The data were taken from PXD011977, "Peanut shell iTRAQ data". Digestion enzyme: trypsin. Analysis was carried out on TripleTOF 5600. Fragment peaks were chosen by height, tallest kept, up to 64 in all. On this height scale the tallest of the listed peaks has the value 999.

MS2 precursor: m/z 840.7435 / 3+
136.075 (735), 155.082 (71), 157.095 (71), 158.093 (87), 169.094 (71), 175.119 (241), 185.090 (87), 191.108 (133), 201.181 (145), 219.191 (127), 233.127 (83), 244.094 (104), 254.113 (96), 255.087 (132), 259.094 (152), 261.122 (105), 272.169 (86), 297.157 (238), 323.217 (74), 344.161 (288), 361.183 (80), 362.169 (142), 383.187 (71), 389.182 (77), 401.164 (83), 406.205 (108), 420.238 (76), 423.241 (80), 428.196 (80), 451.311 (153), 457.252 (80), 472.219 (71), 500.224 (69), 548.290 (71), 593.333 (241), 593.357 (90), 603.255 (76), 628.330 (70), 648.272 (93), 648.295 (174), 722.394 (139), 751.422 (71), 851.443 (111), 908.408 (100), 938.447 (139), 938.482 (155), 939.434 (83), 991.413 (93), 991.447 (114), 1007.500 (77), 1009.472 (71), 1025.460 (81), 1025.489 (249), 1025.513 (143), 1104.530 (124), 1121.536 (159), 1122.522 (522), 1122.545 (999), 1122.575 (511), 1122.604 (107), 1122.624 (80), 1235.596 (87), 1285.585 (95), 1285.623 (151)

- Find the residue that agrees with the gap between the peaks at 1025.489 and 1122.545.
  The step is 97.056; proline (P) has residue mass 97.053 and matches it.

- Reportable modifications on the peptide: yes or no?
  None.

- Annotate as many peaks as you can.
  Imm-Y 136.08, int(GP) 155.08, y1-NH3 158.09, y1 175.12, int(PS) 185.09, int(PY-CO) 233.13, int(EE) 259.09, int(PY) 261.12, int(PAQ) 297.16, int(PYT-H2O) 344.16, int(PYT) 362.17, b4 389.18, int(PSSE) 401.16, y3-NH3 406.21, y3 423.24, int(PAQM) 428.20, b5-NH3 500.22, y5 593.33, b6 648.27, y6 722.39, b8 908.41, y8 938.45, b9-H2O 991.45, y9 1025.49, b10-H2O 1104.53, b10 1122.52, y10 1122.55, b11 1235.60, y11 1285.62

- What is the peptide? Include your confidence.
  YGPAQMPYTLLYPSSEEGLTFR - confident